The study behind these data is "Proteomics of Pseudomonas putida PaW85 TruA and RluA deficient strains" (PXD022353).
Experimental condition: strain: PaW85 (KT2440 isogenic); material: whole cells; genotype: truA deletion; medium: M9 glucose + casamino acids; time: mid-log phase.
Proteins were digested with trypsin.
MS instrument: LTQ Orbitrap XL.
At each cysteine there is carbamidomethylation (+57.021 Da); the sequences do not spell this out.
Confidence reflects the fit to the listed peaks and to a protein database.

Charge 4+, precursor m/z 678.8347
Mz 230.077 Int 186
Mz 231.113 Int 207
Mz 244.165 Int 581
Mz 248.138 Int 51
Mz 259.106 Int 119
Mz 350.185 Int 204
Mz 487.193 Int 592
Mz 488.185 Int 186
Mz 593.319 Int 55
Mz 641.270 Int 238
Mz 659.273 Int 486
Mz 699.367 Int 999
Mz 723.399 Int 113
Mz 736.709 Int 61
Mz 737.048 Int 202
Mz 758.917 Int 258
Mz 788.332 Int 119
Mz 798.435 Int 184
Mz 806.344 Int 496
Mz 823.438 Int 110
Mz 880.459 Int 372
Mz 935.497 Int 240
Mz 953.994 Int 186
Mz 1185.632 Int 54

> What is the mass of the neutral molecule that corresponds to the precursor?
Taking the proton mass 1.00728 off the m/z and then multiplying by 4 gives 2711.310 Da.

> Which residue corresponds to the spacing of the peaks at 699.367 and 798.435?
Observed difference: 99.068. Matching residue: valine (V). Residue mass: 99.068.

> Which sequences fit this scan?
* QFGGDPGFFNEAFIHLHVPEGATPK - 0.99

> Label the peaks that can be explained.
230.08 -> internal-GGD; 244.17 -> y2; 248.14 -> a2; 259.11 -> b2-17; 350.19 -> y7^2+; 487.19 -> b5-18; 593.32 -> y11^2+; 641.27 -> b7-18; 659.27 -> b7; 699.37 -> y7; 723.40 -> y13^2+; 736.71 -> y20^3+; 758.92 -> y14^2+; 788.33 -> b8-18; 798.44 -> y8; 806.34 -> b8; 823.44 -> y15^2+; 880.46 -> y16^2+; 935.50 -> y9; 953.99 -> y17^2+; 1185.63 -> y11

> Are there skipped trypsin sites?
Missed cleavages: none.

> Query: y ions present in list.
y2, y7, y8, y9, y11, y13, y14, y15, y16, y17 and y20.

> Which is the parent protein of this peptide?
Lon protease (lon-I, Q88MX5), residues 685 to 709.

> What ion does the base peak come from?
m/z 699.367, ion y7, the last 7 residues (PEGATPK), charge 1+.